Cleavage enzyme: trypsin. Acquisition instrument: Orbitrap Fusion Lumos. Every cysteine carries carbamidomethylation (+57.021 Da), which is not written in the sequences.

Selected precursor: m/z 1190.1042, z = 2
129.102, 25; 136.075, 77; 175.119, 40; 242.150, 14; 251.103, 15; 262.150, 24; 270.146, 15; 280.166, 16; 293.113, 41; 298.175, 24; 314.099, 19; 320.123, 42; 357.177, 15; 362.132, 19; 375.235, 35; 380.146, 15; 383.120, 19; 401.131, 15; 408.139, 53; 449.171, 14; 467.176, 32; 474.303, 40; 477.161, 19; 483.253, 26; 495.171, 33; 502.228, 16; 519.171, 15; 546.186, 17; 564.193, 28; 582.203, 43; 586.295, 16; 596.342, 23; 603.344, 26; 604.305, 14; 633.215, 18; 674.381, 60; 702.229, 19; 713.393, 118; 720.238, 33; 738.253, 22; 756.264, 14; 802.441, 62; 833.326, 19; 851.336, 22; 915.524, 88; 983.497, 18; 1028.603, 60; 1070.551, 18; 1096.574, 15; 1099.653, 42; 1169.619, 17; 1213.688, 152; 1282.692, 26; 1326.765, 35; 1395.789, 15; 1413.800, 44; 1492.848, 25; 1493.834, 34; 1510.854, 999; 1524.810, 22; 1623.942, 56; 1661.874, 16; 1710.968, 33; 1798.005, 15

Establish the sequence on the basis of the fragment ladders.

In neutral form, the 2+ precursor at m/z 1190.1042 has a mass of 2378.194 Da.

Stepping through the y ions from the C-terminus, beginning from water plus a proton (19.018):
y1 175.119: +156.101 = R
y2 262.150: +87.031 = S
y3 375.235: +113.085 = L/I
y4 474.303: +99.068 = V
y5 603.344: +129.041 = E
y6 674.381: +71.037 = A
y7 802.441: +128.060 = Q
y8 915.524: +113.083 = L/I
y9 1028.603: +113.079 = L/I
y10 1099.653: +71.050 = A
y11 1213.688: +114.035 = N
y12 1326.765: +113.077 = L/I
y13 1413.800: +87.035 = S
y14 1510.854: +97.054 = P
y15 1623.942: +113.088 = L/I
y16 1710.968: +87.026 = S
y17 1798.005: +87.037 = S
From the last y ion to the whole peptide (MH+): 581.20 = a stretch that the mass alone does not identify

b ladder, read from the N-terminal end, beginning with a proton (1.007):
b ion 467.176: +466.169 = a stretch that the mass alone does not identify
b ion 582.203: +115.027 = D
b ion 756.264: +174.061 = possibly S + S

So far the sequence reads <466.169>DSSLPSLNALLQAEVLSR, with masses in place of the unread parts. Leu and Ile weigh the same, so both are written L.

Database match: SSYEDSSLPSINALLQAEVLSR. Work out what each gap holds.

466.169 = SSYE (calculated 466.170)
Its calculated mass is 2378.197 Da, and the precursor gives 2378.194.

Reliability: 99%
Interpreted peaks: y14 at 1510.854, y11 at 1213.688, y8 at 915.524, immonium Y at 136.075, y7 at 802.441, y6 at 674.381, y9 at 1028.603, y15 at 1623.942, int YED at 408.139, y13 at 1413.800, b5 at 582.203, b3-H2O at 320.123, y10 at 1099.653, int YE at 293.113, y1 at 175.119, y4 at 474.303, y12 at 1326.765, y3 at 375.235, y14-NH3 at 1493.834, y16 at 1710.968, int SYED at 495.171, b4 at 467.176, b5-H2O at 564.193, y5 at 603.344, int PSINA at 483.253, y14-H2O at 1492.848, y2 at 262.150, int SLP at 298.175, int PSINAL at 596.342, b8-H2O at 851.336, b7-H2O at 738.253, int SYE-H2O at 362.132, int SLP-H2O at 280.166, int SY at 251.103, y17 at 1798.005, int SYE at 380.146, y13-H2O at 1395.789, b7 at 756.264, int LQ at 242.150, b4-H2O at 449.171